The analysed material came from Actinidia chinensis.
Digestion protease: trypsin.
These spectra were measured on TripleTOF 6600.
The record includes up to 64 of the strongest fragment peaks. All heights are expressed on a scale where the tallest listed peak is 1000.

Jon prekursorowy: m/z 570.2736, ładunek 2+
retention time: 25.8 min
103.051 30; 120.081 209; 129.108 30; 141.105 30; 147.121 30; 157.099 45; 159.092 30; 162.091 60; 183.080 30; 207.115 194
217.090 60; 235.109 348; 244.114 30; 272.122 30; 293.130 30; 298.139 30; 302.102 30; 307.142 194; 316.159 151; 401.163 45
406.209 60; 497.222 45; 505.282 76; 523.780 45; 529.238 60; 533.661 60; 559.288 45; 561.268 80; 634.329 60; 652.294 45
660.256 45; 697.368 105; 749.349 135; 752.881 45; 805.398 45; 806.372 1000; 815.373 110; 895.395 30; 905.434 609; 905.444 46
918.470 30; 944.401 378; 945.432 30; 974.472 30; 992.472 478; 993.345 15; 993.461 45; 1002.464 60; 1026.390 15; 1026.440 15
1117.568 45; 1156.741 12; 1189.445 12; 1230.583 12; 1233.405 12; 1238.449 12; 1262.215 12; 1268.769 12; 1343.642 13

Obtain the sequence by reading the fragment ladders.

The neutral mass calculated from the precursor m/z 570.2736 and charge 2+ is 1138.533 Da.

y series, reading in from the C-terminus, initial value water plus a proton (19.018):
y2 307.142: +288.124 = tentatively C(+57.02) + K, order unknown
y3 406.209: +99.067 = V
y4 505.282: +99.073 = V
y5 634.329: +129.047 = E
y6 749.349: +115.020 = D
y7 806.372: +57.023 = G
y8 905.444: +99.072 = V
y9 992.472: +87.028 = S
The last y ion falls 147.07 short of MH+, which corresponds to F

From these steps alone: FSVGDEVV<gap 288.124>.

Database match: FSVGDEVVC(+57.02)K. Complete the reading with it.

288.124 Da is C(+57.02)K, whose residues add up to 288.126.
Whole peptide: calculated 1138.533 Da, measured 1138.533.

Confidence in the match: 0.99
Peak assignments:
307.142,y2
406.209,y3
505.282,y4
634.329,y5
749.349,y6
806.372,y7
905.444,y8
992.472,y9
235.109,b2
974.472,y9-H2O
207.115,a2
561.268,parent-H2O++
157.099,internal VG
272.122,internal VGD
120.081,immonium F